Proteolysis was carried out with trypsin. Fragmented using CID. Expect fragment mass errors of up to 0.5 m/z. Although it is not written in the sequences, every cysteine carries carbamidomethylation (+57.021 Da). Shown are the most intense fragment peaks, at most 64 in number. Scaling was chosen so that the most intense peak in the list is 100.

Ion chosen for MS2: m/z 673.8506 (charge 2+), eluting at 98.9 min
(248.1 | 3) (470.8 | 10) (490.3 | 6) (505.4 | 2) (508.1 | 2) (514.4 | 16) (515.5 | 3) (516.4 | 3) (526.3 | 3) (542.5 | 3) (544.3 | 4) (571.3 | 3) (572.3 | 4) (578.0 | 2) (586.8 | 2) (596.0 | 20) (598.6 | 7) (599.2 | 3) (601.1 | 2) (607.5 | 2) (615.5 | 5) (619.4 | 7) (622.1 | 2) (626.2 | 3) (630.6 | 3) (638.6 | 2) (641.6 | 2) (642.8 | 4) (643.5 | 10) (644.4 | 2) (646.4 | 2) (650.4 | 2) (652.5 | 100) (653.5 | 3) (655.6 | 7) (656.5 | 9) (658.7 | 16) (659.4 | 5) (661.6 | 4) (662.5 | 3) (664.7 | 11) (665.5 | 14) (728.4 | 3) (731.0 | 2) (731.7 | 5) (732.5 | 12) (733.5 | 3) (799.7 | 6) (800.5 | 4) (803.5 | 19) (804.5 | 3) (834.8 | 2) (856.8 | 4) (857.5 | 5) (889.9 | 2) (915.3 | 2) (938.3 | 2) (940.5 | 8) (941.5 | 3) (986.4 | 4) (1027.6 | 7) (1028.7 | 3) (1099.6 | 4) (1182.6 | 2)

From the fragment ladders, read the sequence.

Given a precursor m/z of 673.8506 and a charge of 2+, the neutral mass equals 1345.687 Da.

From the C-terminus, the y series, with water plus one proton (19.018) as its origin:
y2 248.1: +229.1 = a gap consistent with D + N, or K/Q + T
y4 490.3: +242.2 = a gap consistent with E + L/I, or K/Q + N
y5 619.4: +129.1 = E
y6 732.5: +113.1 = L/I
y7 803.5: +71.0 = A
y8 940.5: +137.0 = H
y9 1027.6: +87.1 = S
Gap from the last y ion to MH+: 319.1 = a gap consistent with R + Y

Reading from the N-terminal end, the b series starts at a proton (1.007):
b 544.3: +543.3 = a gap of unknown composition
b 615.5: +71.2 = A
b 728.4: +112.9 = L/I
b 857.5: +129.1 = E
b 986.4: +128.9 = E
b 1099.6: +113.2 = L/I
Taking water and the last b ion from MH+ leaves 229.1 = a gap consistent with D + N, or K/Q + T

Sequence with mass gaps: [319.1]SHALEEL[229.1]. I and L are not distinguished.

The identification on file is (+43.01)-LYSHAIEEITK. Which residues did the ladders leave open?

(+43.01)-LY weighs 319.153, for the gap of 319.1.
TK weighs 229.143, for the gap of 229.1.
Whole peptide: calculated 1345.688 Da, measured 1345.687.

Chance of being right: 0.85
Marked peaks: 248.1 -> y2 | 490.3 -> y4 | 619.4 -> y5 | 732.5 -> y6 | 803.5 -> y7 | 940.5 -> y8 | 470.8 -> y8^2 | 1027.6 -> y9 | 514.4 -> y9^2 | 596.0 -> y10^2 | 544.3 -> b4 | 615.5 -> b5 | 728.4 -> b6 | 857.5 -> b7 | 986.4 -> b8 | 1099.6 -> b9 | 526.3 -> b4-H2O | 1182.6 -> b10-H2O | 664.7 -> p-H2O^2 | 733.5 -> y6+i | 804.5 -> y7+i | 941.5 -> y8+i | 1028.7 -> y9+i